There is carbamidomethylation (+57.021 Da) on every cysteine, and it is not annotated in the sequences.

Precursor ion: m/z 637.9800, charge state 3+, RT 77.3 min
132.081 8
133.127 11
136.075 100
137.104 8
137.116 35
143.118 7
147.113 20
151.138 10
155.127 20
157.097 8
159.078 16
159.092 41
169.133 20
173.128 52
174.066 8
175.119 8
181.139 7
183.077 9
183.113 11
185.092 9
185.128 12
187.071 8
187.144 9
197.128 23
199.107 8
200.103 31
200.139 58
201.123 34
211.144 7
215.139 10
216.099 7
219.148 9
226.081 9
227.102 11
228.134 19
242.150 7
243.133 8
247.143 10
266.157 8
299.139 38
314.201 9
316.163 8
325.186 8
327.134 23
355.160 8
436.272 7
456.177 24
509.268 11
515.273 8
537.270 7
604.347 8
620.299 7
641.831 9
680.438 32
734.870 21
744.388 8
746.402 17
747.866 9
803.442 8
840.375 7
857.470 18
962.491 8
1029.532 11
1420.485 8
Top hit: YYEIQN(deam)APEQACLLAK
Estimated probability: 50%
Competing matches: YYEIQ(deam)NAPEQACLLAK 25%; YYEIQNAPEQACLLAK with an M+1 precursor 15%
From protein: 14-3-3 protein eta (YWHAH, Q04917); Position in protein: 183-198; Taxon: Homo sapiens; Observed mass: 1910.918 Da
Labelled peaks (top candidate): 136.075 (imm Y), 147.113 (y1), 200.139 (y2-H2O), 201.123 (y2-NH3), 299.139 (a2), 327.134 (b2), 355.160 (int PEQ), 456.177 (b3), 515.273 (y9^2), 604.347 (y5), 803.442 (y7), 1029.532 (y9)

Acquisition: Sample species: Homo sapiens. Recorded for this sample: material: cultured cells; fraction: HILIC fraction 10. Fragmentation: HCD.